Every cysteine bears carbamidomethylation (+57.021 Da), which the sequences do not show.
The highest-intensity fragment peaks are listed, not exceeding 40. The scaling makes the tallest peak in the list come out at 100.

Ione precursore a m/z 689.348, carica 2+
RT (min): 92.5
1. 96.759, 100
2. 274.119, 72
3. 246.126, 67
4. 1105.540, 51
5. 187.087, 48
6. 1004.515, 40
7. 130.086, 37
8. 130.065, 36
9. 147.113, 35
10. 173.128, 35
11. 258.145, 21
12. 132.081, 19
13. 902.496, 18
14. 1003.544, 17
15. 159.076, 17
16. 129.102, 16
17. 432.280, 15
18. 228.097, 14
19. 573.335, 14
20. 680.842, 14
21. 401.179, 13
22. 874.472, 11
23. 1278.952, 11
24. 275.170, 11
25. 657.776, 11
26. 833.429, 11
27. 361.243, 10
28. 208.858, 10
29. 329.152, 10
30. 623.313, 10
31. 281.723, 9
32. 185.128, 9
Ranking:
- TGSETTDLNAIQK	99%
Molecular formula: C56H96N16O24; Calculated mass: 1376.6783 Da; Matched intensity: 26%; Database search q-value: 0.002; From protein: K Homology domain-containing protein (TRIADDRAFT_60292, B3S7U0); Neutral mass: 1376.681 Da
Identified fragments:
129.102: y1-H2O
130.086: y1-NH3
147.113: y1
159.076: b2
228.097: b3-H2O
258.145: y2-NH3
275.170: y2
573.335: y5
680.842: prec-NH3^2
902.496: y8
1003.544: y9

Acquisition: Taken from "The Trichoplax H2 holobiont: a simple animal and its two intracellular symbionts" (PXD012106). Organism: Trichoplax sp. H2. Conditions of this sample: material: whole animals. Enzyme: trypsin. Measured on Q Exactive (HCD).